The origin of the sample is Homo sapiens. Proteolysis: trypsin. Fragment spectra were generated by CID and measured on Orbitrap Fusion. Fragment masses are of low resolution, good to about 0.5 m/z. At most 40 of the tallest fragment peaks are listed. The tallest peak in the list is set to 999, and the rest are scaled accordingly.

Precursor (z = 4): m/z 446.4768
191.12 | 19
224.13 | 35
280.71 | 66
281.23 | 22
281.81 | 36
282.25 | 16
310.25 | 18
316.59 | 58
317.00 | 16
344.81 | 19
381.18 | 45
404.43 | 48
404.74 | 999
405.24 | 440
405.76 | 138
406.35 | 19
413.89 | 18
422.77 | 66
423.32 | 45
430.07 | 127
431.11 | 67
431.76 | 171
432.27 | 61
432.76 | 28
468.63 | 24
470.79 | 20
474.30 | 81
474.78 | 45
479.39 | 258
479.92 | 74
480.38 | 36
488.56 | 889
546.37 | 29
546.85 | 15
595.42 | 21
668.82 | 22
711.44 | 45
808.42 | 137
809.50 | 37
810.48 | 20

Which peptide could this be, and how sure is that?
KHDPPLSSIPC[+47.9847]LHYK
Probability: 0.90

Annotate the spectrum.
m/z 224.13: y3^2+
m/z 280.71: y4^2+
m/z 711.44: y5
m/z 808.42: y6
m/z 404.74: y6^2+
m/z 381.18: b3
m/z 431.76: b8^2+
m/z 488.56: b9^2+
m/z 668.82: b12^2+
m/z 479.39: b9-H2O^2+
m/z 430.07: y11-H2O^3+ or y3-NH3
m/z 809.50: y6 13C

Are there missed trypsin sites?
Missed after K1; count 1.

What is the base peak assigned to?
m/z 404.74 is labelled y6^2+, which refers to the last 6 residues (PCLHYK), charge 2+.

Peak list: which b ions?
b3, b8, b9 and b12.